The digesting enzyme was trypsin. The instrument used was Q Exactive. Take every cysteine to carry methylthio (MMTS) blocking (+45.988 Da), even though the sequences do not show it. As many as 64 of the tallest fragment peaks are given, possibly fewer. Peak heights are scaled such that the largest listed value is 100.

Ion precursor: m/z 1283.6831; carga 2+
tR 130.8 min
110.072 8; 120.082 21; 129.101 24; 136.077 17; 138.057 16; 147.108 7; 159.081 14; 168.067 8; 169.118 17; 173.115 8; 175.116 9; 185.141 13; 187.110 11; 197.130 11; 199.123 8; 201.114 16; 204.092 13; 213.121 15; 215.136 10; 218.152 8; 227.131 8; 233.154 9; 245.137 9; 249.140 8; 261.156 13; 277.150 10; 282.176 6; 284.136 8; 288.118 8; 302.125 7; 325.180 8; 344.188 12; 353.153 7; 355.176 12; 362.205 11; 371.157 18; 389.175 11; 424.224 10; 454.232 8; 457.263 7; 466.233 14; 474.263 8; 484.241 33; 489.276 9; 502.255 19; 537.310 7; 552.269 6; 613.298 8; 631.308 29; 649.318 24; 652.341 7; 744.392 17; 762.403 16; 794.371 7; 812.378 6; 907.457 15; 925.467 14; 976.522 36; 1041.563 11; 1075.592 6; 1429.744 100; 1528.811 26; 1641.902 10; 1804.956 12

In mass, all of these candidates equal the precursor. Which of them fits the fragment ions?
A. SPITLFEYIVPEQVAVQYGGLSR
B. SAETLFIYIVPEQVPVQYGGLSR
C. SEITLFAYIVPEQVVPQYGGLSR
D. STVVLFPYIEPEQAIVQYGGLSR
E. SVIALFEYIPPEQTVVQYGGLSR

Answer B: SAETLFIYIVPEQVPVQYGGLSR. Per candidate, the matched b and y ions number 3 for A, 13 for B, 11 for C, 3 for D and 4 for E.

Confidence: 99%
Peak assignments: 120.082 [imm F], 136.077 [imm Y], 197.130 [int. VP], 288.118 [b3], 362.205 [int. TLF], 371.157 [b4-H2O], 424.224 [int. FIY], 454.232 [int. VPEQ], 484.241 [b5-H2O], 489.276 [y5], 502.255 [b5], 537.310 [int. LFIY], 631.308 [b6-H2O], 649.318 [b6], 652.341 [y6], 744.392 [b7-H2O], 762.403 [b7], 907.457 [b8-H2O], 925.467 [b8], 976.522 [y9], 1075.592 [y10], 1429.744 [y13], 1528.811 [y14], 1641.902 [y15], 1804.956 [y16]